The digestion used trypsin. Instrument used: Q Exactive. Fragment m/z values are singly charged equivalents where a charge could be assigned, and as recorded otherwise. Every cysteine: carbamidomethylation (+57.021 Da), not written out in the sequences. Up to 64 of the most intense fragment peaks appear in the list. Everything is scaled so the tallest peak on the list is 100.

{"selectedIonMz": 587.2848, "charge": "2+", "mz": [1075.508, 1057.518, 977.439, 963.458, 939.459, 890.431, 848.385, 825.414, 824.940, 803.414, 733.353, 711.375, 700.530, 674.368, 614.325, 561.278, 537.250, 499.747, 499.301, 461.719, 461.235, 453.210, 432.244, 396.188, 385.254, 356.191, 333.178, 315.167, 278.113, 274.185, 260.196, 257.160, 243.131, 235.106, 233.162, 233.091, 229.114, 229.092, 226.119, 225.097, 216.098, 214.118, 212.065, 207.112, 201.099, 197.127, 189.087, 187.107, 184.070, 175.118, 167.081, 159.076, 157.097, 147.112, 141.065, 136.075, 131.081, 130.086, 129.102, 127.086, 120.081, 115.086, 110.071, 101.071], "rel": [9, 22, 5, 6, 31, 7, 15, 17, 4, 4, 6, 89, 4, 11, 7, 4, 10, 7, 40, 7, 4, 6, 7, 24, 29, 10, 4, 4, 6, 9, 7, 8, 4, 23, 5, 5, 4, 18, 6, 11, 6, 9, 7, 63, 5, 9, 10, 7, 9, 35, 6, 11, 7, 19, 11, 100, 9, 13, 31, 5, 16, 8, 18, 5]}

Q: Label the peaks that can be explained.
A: [(175.118, "y1"), (385.254, "y3"), (499.301, "y4"), (614.325, "y5"), (711.375, "y6"), (356.191, "y6 2+"), (825.414, "y7"), (939.459, "y8"), (235.106, "b2"), (461.719, "y8-NH3 2+"), (207.112, "a2"), (201.099, "internal NN-CO"), (229.092, "internal NN"), (278.113, "internal YN"), (136.075, "immonium Y")]

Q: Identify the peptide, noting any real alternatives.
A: AYNNPDNPLR
Match confidence: 0.99

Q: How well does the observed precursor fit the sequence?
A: The expected m/z is 587.2860, making the error -2.0 ppm.

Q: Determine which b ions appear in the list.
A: b2.

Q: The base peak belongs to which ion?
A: m/z 136.075 is labelled immonium Y, which refers to the immonium ion of tyrosine.